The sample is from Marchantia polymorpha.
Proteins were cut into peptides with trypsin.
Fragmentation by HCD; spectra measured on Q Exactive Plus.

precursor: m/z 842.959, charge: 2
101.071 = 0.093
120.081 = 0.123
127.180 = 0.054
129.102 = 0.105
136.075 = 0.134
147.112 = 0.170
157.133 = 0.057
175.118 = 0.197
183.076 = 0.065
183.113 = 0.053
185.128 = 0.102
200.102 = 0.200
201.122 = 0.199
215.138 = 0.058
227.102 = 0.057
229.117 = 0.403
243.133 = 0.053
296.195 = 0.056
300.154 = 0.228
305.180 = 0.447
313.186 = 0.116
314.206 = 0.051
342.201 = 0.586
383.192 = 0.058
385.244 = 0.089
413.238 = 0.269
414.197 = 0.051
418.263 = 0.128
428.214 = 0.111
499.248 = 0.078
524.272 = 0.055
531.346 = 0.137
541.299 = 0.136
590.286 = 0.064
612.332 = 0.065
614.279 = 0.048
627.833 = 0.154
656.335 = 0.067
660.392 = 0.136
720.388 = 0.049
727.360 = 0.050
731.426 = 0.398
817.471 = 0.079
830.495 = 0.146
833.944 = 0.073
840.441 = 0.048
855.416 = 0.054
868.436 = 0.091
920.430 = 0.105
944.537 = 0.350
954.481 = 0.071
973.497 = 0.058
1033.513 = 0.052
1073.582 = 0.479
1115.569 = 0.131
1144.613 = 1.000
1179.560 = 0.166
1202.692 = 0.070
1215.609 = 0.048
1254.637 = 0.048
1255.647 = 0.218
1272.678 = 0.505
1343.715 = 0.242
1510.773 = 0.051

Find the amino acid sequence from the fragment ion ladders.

The precursor's neutral mass is 1683.903 Da, given m/z 842.959 and charge 2+.

Series: y; read from: C-terminus; start: water plus a proton (19.018):
y1 147.112: +128.094 = K
y3 305.180: +158.068 = perhaps A + S, or G + T (order unknown)
y4 418.263: +113.083 = L/I
y5 531.346: +113.083 = L/I
y6 660.392: +129.046 = E
y7 731.426: +71.034 = A
y8 830.495: +99.069 = V
y9 944.537: +114.042 = N
y10 1073.582: +129.045 = E
y11 1144.613: +71.031 = A
y12 1272.678: +128.065 = Q
y13 1343.715: +71.037 = A
Subtracting the last y ion from MH+: 341.20 = an unread stretch

b ions: N-terminus first, starting mass one proton (1.007):
b2 229.117: +228.110 = perhaps D + L/I, or E + V, or M + P (order unknown)
b3 342.201: +113.084 = L/I
b4 413.238: +71.037 = A
b5 541.299: +128.061 = Q
b6 612.332: +71.033 = A
b8 855.416: +243.084 = perhaps D + Q, or E + N, or G + W (order unknown)
b9 954.481: +99.065 = V

Sequence with mass gaps: [228.110 Da]LAQAENVAELL[158.068 Da]K. Any L could be I.

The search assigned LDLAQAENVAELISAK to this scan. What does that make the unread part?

228.110: LD, 228.111 by calculation
158.068: SA, 158.069 by calculation
Calculated mass 1683.904 Da; observed 1683.903 Da.

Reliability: 99%
Marked peaks:
- 147.112: y1
- 305.180: y3
- 418.263: y4
- 531.346: y5
- 660.392: y6
- 731.426: y7
- 830.495: y8
- 944.537: y9
- 1073.582: y10
- 1144.613: y11
- 1272.678: y12
- 1343.715: y13
- 229.117: b2
- 342.201: b3
- 413.238: b4
- 541.299: b5
- 612.332: b6
- 855.416: b8
- 954.481: b9
- 129.102: y1-H2O
- 1255.647: y12-NH3
- 627.833: y12-H2O++
- 720.388: y14-NH3++
- 524.272: b5-NH3
- 201.122: a2
- 314.206: a3
- 385.244: a4
- 833.944: precursor-H2O++
- 157.133: internal-LA-CO
- 185.128: internal-LA
- 200.102: internal-AQ
- 215.138: internal-EL-CO
- 243.133: internal-EL
- 300.154: internal-DLA
- 313.186: internal-LAQ
- 414.197: internal-AENV
- 428.214: internal-DLAQ
- 101.071: imm(Q)